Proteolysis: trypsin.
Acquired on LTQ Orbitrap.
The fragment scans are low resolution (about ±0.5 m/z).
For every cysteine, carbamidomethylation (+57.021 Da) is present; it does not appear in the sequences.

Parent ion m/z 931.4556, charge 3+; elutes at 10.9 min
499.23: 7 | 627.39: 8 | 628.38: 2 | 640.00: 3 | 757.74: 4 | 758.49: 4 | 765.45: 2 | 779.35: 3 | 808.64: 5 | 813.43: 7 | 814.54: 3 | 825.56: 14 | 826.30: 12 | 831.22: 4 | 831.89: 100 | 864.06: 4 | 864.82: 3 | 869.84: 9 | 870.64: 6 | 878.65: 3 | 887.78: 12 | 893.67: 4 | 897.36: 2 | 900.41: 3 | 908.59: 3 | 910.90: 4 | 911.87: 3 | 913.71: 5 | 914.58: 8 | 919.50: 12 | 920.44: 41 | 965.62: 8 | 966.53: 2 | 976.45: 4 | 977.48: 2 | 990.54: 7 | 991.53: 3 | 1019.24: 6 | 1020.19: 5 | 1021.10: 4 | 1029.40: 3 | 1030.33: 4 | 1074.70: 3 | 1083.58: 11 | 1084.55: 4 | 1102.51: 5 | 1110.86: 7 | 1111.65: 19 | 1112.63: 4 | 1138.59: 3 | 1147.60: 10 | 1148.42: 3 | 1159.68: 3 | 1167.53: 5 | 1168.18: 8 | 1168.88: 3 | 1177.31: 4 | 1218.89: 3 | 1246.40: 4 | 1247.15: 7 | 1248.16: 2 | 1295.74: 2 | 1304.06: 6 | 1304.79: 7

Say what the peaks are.
499.23 (y4) | 627.39 (y5) | 813.43 (y7) | 976.45 (y8) | 965.62 (y17²⁺) | 1167.53 (y20²⁺) | 831.89 (y22³⁺) | 1304.06 (y23²⁺) | 869.84 (y23³⁺) | 990.54 (b18²⁺) | 1083.58 (b20²⁺) | 1147.60 (b21²⁺) | 825.56 (y22-H2O³⁺) | 887.78 (y16²⁺ or y24-H2O³⁺) | 628.38 (y5 iso1) | 814.54 (y7 iso1) | 977.48 (y8 iso1)

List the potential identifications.
1. NADGTIYQRPFGGHTSNYGEKPVQR: secure, 99%

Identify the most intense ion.
The ion observed at m/z 831.89 is y22³⁺. It represents the last 22 residues (GTIYQRPFGGHTSNYGEKPVQR), charge 3+.